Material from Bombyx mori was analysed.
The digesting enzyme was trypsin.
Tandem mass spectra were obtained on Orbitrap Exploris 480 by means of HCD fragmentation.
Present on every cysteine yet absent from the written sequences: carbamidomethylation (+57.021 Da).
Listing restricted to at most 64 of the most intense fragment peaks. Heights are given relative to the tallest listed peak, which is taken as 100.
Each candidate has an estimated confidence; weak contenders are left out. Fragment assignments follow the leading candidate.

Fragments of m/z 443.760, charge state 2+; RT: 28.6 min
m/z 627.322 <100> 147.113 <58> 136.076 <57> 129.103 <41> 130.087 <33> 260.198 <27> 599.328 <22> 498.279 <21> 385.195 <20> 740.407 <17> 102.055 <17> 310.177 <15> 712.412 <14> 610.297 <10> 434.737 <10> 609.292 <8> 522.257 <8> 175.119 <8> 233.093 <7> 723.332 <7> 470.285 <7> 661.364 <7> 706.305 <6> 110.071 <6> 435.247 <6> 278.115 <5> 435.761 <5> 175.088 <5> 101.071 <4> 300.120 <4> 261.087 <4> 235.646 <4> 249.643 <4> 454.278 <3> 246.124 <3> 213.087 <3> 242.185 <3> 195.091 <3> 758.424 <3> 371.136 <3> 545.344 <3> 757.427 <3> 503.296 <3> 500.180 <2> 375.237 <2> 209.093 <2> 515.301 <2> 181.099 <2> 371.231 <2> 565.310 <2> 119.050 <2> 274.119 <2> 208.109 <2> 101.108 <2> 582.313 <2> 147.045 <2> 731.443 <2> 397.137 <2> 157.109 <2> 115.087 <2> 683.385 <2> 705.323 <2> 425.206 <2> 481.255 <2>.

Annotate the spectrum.
101.108: K immonium
102.055: E immonium
129.103: y1-H2O
130.087: y1-NH3
147.113: y1
242.185: y2-H2O
249.643: b4++
260.198: y2
371.231: y3-H2O
385.195: b3
435.247: precursor-NH3++
470.285: a4
481.255: b4-NH3
498.279: b4
599.328: a5
610.297: b5-NH3
627.322: b5
712.412: a6
740.407: b6

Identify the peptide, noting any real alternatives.
RNNLEIK (fairly high)
Likely interfering peptide: YNSPDYK, charge 2, m/z 443.70; its peaks: b2 278.115, y2 310.177, y3 425.206, y4 522.257, y5 609.292, y6 723.332